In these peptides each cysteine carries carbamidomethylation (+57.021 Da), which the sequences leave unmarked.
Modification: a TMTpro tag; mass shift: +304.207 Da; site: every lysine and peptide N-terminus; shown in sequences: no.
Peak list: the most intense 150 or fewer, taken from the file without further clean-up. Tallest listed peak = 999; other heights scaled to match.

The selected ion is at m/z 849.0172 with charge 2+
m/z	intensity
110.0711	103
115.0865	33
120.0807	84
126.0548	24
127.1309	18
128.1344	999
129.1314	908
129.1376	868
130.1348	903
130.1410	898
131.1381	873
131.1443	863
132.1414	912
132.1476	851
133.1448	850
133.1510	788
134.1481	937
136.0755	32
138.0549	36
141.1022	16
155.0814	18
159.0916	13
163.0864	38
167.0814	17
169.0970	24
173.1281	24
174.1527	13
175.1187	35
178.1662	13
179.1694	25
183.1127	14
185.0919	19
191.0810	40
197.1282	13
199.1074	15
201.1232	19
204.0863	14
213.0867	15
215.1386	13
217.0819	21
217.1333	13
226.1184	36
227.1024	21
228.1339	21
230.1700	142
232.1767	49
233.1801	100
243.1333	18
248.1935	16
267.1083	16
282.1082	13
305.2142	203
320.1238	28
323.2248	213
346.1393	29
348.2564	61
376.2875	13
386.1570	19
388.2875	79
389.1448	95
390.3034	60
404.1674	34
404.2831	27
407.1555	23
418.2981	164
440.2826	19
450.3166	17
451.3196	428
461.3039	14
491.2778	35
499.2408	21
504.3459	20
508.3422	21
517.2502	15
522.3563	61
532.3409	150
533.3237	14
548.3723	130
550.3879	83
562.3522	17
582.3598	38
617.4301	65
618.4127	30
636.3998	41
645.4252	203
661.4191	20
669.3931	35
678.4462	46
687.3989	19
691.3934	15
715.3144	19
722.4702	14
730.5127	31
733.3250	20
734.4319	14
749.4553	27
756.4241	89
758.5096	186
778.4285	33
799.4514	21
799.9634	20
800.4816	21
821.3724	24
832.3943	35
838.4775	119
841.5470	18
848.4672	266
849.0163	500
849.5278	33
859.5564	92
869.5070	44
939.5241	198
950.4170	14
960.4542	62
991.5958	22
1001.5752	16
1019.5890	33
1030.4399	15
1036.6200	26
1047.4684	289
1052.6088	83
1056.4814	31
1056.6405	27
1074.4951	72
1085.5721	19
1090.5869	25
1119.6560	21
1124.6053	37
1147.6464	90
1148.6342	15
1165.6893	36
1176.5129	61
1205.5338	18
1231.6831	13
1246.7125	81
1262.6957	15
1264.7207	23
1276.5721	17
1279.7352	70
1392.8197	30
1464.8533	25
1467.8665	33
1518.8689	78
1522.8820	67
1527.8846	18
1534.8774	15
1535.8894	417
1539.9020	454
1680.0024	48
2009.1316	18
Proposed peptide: LNLLTCQVK [firm]
Formula: C63[13C]14H135N15[15N]4O20S | Monoisotopic mass: 1696.0203 Da | Matched intensity: 73% | Bond coverage: 8 of 8 | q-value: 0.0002 | Measured neutral mass: 1696.020 Da | Order not shown by the fragments: none
Matched peaks: 127.1309 = tag reporter, 128.1344 = tag reporter, 129.1314 = tag reporter, 129.1376 = tag reporter, 130.1348 = tag reporter, 130.1410 = tag reporter, 131.1381 = tag reporter, 131.1443 = tag reporter, 132.1414 = tag reporter, 132.1476 = tag reporter, 133.1448 = tag reporter, 133.1510 = tag reporter, 134.1481 = tag reporter, 305.2142 = cleaved tag, 390.3034 = a1, 418.2981 = b1, 451.3196 = y1, 504.3459 = a2, 532.3409 = b2, 550.3879 = y2, 617.4301 = a3, 645.4252 = b3, 661.4191 = y3-NH3, 678.4462 = y3, 730.5127 = a4, 758.5096 = b4, 838.4775 = y4, 841.5470 = b5-H2O, 849.0163 = precursor++, 859.5564 = b5, 939.5241 = y5, 991.5958 = a6, 1001.5752 = b6-H2O, 1019.5890 = b6, 1052.6088 = y6, 1119.6560 = a7, 1147.6464 = b7, 1165.6893 = y7, 1246.7125 = b8, 1279.7352 = y8

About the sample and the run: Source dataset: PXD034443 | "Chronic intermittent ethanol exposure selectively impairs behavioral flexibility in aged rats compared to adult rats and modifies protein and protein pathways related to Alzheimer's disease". The analysed material came from Rattus norvegicus. The sample: material: hippocampus; time: aged (70 weeks old at start); tmt mix: ethanol gavage and water gavage rats; fraction: 23. Protein digestion was performed with trypsin. Acquisition instrument: Q Exactive HF.